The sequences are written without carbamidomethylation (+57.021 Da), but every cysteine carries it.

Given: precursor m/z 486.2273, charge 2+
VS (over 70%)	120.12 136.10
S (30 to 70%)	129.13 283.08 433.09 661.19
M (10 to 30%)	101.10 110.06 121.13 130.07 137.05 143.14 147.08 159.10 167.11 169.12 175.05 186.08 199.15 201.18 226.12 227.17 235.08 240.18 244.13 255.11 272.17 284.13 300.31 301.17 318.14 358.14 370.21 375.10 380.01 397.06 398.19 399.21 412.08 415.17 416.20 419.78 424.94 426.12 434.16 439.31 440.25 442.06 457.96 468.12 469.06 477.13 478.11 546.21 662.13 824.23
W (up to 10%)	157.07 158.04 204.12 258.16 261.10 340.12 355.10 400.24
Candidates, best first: {"FYDIN[Deamidated]GNK": "firm"}
Share of listed intensity explained: 36%
Fragment assignments: y(1)-H2O = 129.13; imm. Y = 136.10; y(1) = 147.08; y(2) = 261.10; a(2) = 283.08; y(3) = 318.14; a(3) = 398.19; b(3) = 426.12; y(4) = 433.09; precursor-H2O²⁺ = 477.13; y(5) = 546.21; y(6) = 661.19; y(6) M+1 = 662.13; y(7) = 824.23

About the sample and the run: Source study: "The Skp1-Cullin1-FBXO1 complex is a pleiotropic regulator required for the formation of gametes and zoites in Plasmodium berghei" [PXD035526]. Sample from Plasmodium berghei anka. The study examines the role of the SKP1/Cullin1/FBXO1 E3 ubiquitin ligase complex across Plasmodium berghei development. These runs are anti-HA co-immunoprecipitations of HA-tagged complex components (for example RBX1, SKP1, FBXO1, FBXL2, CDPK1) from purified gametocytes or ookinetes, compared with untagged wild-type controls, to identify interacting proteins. Fragment tolerance: 0.5 m/z.